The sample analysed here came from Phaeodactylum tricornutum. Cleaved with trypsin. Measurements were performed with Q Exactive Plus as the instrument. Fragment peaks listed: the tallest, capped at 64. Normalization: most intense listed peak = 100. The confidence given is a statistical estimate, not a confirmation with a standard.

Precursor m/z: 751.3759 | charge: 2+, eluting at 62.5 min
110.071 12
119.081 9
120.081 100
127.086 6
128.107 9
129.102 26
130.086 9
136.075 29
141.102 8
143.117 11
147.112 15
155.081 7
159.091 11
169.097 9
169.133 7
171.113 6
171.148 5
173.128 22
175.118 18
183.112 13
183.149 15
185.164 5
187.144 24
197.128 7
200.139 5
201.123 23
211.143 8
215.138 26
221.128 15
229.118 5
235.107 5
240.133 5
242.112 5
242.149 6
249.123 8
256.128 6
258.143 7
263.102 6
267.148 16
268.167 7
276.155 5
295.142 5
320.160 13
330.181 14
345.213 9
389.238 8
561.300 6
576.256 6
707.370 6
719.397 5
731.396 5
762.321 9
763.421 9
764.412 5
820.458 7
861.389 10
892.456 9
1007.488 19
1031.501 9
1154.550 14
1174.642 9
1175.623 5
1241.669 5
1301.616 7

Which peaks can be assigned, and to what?
147.112 y1; 276.155 y2; 389.238 y3; 763.421 y7; 892.456 y8; 1007.488 y9; 1154.550 y10; 1301.616 y11; 201.123 b2; 129.102 y1-H2O; 130.086 y1-NH3; 258.143 y2-H2O; 183.112 b2-H2O; 330.181 b3-H2O; 173.128 a2; 120.081 imm(F)

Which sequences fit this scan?
VTFFDESSSLLEK (very strong)

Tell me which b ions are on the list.
b2.

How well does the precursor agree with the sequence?
m/z calculated: 751.3747. Resulting error: +1.6 ppm.